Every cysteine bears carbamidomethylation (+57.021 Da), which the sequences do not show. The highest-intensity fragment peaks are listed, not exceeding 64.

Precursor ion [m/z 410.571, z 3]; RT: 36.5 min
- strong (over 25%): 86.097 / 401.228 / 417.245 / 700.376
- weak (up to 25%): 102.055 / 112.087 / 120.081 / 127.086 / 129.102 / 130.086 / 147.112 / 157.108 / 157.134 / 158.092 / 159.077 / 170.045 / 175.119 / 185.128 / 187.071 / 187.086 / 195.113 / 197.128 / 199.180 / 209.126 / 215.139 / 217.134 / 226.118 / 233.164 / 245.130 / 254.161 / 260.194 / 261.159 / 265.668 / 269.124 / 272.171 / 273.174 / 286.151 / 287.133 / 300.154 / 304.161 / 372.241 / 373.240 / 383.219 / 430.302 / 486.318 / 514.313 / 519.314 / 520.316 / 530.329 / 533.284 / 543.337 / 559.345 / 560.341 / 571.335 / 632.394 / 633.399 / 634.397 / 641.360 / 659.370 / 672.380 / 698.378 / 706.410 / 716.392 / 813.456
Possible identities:
- RPFLGEILER (confidence 99%)
Modifications: none
Monoisotopic mass: 1228.6928 Da
Matched intensity: 76%
Protein's organism: Nezara viridula
Observed mass: 1228.691 Da
Annotation:
imm. L/I	86.097
y3	417.245
b6	700.376
b3	401.228
y4	530.329
y1	175.119
imm. F	120.081
b5	571.335
y2	304.161
y6	716.392
imm. E	102.055
internal FL-CO	233.164
b2	254.161
b4	514.313
a6	672.380
a4	486.318
internal GE	187.071
y5	659.370
internal PF-CO	217.134
b3-H2O	383.219
b7	813.456
y6-H2O	698.378
y3++	209.126
internal PF	245.130
internal LGE	300.154
internal FL	261.159
internal GE-CO	159.077
a5	543.337
y2-NH3	287.133
y1-H2O	157.108
y5-H2O	641.360
y4++	265.668
y2-H2O	286.151
y1-NH3	158.092
imm. R-NH3	112.087

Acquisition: The origin of the sample is Nezara viridula. Protease: trypsin. Measured on Q Exactive Plus.